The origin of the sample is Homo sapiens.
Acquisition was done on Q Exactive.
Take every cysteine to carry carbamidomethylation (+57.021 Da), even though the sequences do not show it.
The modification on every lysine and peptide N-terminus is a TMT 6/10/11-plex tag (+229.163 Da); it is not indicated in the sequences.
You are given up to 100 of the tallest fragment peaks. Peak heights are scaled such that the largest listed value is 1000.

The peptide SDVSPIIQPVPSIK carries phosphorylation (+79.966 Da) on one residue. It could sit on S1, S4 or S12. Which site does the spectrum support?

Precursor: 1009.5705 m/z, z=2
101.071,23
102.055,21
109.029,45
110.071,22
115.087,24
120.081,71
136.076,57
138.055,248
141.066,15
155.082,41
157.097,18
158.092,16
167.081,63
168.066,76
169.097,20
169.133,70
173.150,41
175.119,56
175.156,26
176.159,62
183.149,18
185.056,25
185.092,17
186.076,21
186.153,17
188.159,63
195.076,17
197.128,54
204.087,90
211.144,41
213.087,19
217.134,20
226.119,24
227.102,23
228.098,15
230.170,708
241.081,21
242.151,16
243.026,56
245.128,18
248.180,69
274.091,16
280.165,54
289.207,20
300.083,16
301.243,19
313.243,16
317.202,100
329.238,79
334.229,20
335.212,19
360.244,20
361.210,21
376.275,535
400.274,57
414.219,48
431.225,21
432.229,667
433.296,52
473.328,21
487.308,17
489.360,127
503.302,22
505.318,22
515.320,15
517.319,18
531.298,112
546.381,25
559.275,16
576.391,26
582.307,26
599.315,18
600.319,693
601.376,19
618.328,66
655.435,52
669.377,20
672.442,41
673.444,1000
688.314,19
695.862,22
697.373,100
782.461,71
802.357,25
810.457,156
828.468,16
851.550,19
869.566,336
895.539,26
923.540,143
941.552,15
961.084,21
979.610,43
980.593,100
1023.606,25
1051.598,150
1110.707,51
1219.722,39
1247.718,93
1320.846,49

Site = S4; peptide = SDVS[Phospho]PIIQPVPSIK. A fit to b1 at 317.202, b2 at 432.229 and b3 at 531.298 is obtained with S4 and not with S1. When tested against y4 at 673.444, y6 at 869.566 and y8 at 1110.707, the placement at S4 holds and the placement at S12 does not.

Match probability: 0.99
Fragment ions:
673.444 → y4
230.170 → cleaved tag
600.319 → b4-H3PO4
432.229 → b2
376.275 → y1
869.566 → y6
810.457 → b6-H3PO4
1051.598 → b8-H3PO4
923.540 → b7-H3PO4
489.360 → y2
531.298 → b3
317.202 → b1
980.593 → y7-NH3
697.373 → b5-H3PO4
1247.718 → b10-H3PO4
169.133 → internal PV-CO
167.081 → internal PS-H2O
197.128 → internal PV
655.435 → y4-H2O
1110.707 → y8
1320.846 → y10
414.219 → b2-H2O
979.610 → y7-H2O
211.144 → internal PI
576.391 → y3
226.119 → internal QP
101.071 → Q immonium
503.302 → a3
289.207 → a1
851.550 → y6-H2O
183.149 → internal PI-CO
157.097 → internal PS-CO
185.092 → internal PS
242.151 → internal IQ